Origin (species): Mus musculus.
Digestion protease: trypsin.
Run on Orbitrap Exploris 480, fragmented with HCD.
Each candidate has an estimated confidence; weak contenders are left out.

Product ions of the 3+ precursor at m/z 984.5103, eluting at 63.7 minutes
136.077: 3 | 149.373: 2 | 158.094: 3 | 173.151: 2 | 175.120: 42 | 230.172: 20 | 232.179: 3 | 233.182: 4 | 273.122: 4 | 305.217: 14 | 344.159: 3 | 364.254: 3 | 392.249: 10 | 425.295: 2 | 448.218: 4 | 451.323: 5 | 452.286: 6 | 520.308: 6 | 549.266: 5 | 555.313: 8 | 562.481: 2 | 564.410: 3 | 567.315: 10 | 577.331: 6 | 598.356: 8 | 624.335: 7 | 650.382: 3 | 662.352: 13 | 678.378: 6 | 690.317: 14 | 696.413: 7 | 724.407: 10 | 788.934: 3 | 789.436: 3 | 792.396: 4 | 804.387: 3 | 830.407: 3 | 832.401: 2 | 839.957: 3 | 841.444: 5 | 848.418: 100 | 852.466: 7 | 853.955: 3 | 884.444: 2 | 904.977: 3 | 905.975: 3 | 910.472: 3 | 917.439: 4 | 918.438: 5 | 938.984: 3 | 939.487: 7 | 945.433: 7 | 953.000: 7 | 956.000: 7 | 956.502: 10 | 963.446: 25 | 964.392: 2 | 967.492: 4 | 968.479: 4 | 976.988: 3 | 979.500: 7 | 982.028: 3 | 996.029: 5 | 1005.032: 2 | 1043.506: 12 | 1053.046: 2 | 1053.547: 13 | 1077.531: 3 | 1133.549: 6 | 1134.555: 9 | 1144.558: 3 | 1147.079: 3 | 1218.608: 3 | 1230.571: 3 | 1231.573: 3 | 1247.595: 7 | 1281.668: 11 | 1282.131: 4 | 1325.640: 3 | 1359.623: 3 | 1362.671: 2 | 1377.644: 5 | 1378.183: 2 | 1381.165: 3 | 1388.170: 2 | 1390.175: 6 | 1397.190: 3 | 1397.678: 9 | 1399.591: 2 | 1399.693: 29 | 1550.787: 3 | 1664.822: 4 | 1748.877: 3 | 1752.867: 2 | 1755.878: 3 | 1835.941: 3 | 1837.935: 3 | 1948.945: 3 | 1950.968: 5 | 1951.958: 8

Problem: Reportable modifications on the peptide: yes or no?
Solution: Yes, this peptide carries a TMTpro tag on the N-terminus and a TMTpro tag on K9.

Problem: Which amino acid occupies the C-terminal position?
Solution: Arginine [R].

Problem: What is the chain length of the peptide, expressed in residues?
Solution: Peptide length = 22 residues.

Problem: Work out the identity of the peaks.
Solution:
y1: 175.120
y4: 448.218
y5: 549.266
y6: 662.352
y8: 848.418
y19³⁺: 792.396
b1: 392.249
b2: 520.308
b3: 577.331
b4: 678.378
b5: 841.444
b7: 1043.506
b8: 1144.558
b9²⁺: 788.934
b11²⁺: 910.472
b12²⁺: 938.984
y1-NH3: 158.094
y2-NH3: 273.122
y3-NH3: 344.159
y8-H2O: 830.407
y9-NH3: 945.433
a1: 364.254
a4: 650.382
immonium Y: 136.077
whole tag: 305.217
b9²⁺+i: 789.436
b12²⁺+i: 939.487

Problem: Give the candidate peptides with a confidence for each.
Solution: [TMTpro]-SQGTYSDTK[TMTpro]ENGINGELTSADR (almost certain)